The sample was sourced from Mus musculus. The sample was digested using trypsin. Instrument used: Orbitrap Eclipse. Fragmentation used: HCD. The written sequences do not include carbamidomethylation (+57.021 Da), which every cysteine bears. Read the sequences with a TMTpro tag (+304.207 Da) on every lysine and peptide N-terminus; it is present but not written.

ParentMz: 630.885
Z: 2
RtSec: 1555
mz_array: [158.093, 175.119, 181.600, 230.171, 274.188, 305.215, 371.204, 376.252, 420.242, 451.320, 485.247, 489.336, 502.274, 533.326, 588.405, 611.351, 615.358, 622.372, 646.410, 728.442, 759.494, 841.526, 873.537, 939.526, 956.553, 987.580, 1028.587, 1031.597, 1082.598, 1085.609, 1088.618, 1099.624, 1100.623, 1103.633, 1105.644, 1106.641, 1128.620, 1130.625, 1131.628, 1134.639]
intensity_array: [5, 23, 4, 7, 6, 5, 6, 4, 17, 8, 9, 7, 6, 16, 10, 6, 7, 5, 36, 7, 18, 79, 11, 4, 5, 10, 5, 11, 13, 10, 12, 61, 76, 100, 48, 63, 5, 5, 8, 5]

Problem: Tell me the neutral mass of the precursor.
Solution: From (m/z − 1.00728) × 2 we get 1259.755 Da.

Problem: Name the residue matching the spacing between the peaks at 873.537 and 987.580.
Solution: They sit 114.043 apart, and that matches asparagine (N) (residue mass 114.043).

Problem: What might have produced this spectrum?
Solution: DLLLNNVR 99%

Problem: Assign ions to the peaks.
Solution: y7 841.526, b3 646.410, y1 175.119, b4 759.494, b1 420.242, b2 533.326, b5 873.537, b6 987.580, y4-NH3 485.247, y6 728.442, y5 615.358, y3-NH3 371.204, y4 502.274, y2 274.188, prec-NH3^2 622.372, y1-NH3 158.093, tag ion 305.215

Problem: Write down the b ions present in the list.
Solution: b1, b2, b3, b4, b5 and b6.

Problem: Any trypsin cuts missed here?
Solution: Missed sites: 0.

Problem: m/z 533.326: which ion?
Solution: m/z 533.326, ion b2, the first 2 residues (DL), charge 1+.